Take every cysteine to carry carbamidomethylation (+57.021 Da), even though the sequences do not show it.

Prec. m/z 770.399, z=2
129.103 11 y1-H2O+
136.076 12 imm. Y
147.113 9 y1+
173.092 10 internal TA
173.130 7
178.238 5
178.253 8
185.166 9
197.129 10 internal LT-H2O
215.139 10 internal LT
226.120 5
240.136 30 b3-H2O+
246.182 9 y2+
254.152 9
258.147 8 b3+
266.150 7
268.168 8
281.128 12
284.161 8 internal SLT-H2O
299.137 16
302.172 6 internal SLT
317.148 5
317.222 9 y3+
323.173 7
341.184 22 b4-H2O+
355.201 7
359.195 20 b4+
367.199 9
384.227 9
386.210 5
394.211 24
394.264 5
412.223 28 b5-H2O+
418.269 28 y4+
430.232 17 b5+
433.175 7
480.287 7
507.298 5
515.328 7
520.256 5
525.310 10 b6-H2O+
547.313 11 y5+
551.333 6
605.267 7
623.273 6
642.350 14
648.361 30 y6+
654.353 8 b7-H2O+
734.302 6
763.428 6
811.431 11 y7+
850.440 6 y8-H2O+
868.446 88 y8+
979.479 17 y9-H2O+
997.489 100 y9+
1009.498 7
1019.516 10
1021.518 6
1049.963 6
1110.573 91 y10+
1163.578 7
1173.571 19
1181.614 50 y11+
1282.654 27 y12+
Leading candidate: GSLTALEGYTETAVK
Certainty: confident, 99%
PTMs: none
Bond coverage: 12 of 14
Protein's organism: Caenorhabditis elegans
Measured neutral mass: 1538.783 Da
Order not fixed by the main ion series: G1-L3

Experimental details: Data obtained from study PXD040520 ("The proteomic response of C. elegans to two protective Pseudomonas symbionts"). organism=Caenorhabditis elegans. Recorded for this sample: material: whole body; genotype: wild type; treatment: Pseudomonas lurida MYb11; time: 12 h post L4 (young adult); medium: peptone-free medium plates. The protease used was trypsin. Peptides were fragmented with HCD and the spectra were recorded on Orbitrap Fusion Lumos.